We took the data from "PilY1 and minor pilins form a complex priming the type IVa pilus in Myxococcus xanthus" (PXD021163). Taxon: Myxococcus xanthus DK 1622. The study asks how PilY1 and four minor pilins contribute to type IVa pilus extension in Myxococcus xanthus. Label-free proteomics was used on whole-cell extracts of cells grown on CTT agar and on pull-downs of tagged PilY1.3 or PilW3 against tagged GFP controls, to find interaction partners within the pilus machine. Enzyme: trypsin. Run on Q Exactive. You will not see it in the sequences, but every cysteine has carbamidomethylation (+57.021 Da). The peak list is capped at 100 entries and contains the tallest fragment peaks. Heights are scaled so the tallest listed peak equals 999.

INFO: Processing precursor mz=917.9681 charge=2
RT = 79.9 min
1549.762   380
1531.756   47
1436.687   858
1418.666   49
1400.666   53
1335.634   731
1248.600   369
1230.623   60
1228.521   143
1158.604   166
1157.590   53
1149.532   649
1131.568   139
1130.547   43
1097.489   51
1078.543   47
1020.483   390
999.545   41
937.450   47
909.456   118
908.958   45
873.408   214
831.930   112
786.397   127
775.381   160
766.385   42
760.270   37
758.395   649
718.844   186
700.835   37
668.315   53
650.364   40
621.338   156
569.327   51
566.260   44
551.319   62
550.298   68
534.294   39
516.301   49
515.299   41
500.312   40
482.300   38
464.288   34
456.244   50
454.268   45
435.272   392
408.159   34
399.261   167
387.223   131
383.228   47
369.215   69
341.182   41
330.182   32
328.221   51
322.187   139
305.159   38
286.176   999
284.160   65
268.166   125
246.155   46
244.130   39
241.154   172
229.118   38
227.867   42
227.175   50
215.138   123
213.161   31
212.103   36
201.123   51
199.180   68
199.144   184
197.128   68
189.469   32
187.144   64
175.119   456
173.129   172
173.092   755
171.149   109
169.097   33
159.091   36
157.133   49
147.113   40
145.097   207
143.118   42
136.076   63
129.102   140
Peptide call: TAILTSVEFDHADIFR, probability 0.99
Molecular formula: C83H127N21O26; Share of listed intensity explained: 74%; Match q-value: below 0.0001; From protein: UDP-N-acetylmuramate:L-alanyl-gamma-D-glutamyl-meso-diaminopimelate ligase (mpl, Q1DB17); Position in protein: 182-197; Protein's organism: Myxococcus xanthus; Neutral mass: 1833.922 Da; Stretches of unproven order: T1-A2, F9-D10
Explained peaks:
  145.097 a2
  173.092 b2
  175.119 y1
  187.144 internal LT-CO
  197.128 internal LT-H2O
  199.180 internal IL-CO
  201.123 internal VE-CO
  215.138 internal LT
  227.175 internal IL
  229.118 internal VE
  268.166 b3-H2O
  286.176 b3
  305.159 y2-NH3
  322.187 y2
  328.221 internal ILT
  399.261 b4
  435.272 y3
  482.300 b5-H2O
  500.312 b5
  550.298 y4
  566.260 y9-H2O++
  569.327 b6-H2O
  621.338 y5
  668.315 y11++
  700.835 b13++
  718.844 y12++
  758.395 y6
  766.385 y13-H2O++
  775.381 y13++
  831.930 y14++
  908.958 parent-H2O++
  909.456 parent-NH3++
  1020.483 y8
  1149.532 y9
  1248.600 y10
  1335.634 y11
  1400.666 b13
  1418.666 y12-H2O
  1436.687 y12
  1531.756 y13-H2O
  1549.762 y13